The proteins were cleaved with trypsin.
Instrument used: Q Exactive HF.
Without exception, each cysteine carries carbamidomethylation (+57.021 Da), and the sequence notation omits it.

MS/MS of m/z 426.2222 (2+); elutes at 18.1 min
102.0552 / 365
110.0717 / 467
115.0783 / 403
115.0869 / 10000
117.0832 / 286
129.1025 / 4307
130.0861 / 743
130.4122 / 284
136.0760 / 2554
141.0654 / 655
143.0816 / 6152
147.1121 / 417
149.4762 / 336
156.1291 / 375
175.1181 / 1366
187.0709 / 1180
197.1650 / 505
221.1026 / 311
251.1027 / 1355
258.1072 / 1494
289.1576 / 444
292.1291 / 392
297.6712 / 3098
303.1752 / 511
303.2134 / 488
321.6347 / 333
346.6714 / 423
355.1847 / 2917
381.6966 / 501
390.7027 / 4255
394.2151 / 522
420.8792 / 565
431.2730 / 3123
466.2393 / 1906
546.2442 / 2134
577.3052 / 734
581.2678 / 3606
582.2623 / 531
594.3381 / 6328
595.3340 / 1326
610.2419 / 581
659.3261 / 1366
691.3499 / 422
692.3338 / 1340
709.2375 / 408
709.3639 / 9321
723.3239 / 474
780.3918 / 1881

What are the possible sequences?
AADYQRK
Chance of being right: 0.99

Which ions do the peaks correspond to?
{"a2": 115.09, "y5": 709.36, "y4": 594.34, "b2": 143.08, "y1-H2O": 129.10, "y6++": 390.70, "y3": 431.27, "y4++": 297.67, "y5++": 355.18, "immonium Y": 136.08, "y6": 780.39, "b3": 258.11, "y5-NH3": 692.33, "internal AD": 187.07, "y1-NH3": 130.09, "y4-NH3": 577.31, "y6-H2O++": 381.70, "y2": 303.21, "y4-NH3++": 289.16, "y5-NH3++": 346.67, "y5-H2O": 691.35, "y1": 147.11, "internal YQ": 292.13}

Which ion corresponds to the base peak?
m/z 115.0869, ion a2, the first 2 residues (AA), charge 1+, minus CO.